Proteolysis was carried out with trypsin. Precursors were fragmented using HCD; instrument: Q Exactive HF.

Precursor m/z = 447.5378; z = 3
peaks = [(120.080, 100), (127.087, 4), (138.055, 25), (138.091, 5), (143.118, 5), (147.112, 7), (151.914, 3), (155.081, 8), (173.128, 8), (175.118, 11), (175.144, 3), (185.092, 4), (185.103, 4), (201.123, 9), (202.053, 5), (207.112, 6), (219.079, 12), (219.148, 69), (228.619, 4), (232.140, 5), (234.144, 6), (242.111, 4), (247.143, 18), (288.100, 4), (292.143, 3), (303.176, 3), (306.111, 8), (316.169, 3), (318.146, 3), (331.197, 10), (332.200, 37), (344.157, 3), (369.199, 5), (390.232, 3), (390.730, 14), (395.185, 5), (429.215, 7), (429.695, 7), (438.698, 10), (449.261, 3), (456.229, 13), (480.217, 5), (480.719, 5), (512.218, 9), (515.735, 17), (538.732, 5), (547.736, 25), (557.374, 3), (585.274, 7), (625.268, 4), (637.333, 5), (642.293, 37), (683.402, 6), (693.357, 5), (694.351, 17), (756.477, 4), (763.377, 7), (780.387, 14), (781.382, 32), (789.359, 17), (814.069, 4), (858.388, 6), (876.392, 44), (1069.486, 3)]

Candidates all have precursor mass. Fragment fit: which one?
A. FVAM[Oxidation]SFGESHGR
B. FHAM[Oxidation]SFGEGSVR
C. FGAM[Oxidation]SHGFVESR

A, sequence FVAM[Oxidation]SFGESHGR.

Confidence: firm
Fragment matches: y1 (175.118), y2 (232.140), y3 (369.199), y3++ (185.103), y4 (456.229), y4++ (228.619), y5 (585.274), y6 (642.293), y7 (789.359), y7++ (395.185), y8 (876.392), y8++ (438.698), y9++ (512.218), y10++ (547.736), b2 (247.143), y6-NH3 (625.268), y8-H2O (858.388), y8-H2O++ (429.695), y9-CH4SO++ (480.217), y10-CH4SO++ (515.735), y10-H2O++ (538.732), a2 (219.148), int AM[Oxidation] (219.079), int AM[Oxidation]S-H2O (288.100), int AM[Oxidation]S (306.111), int VAM[Oxidation] (318.146), imm(F) (120.080), y9-CH4SO++ isotope (480.719)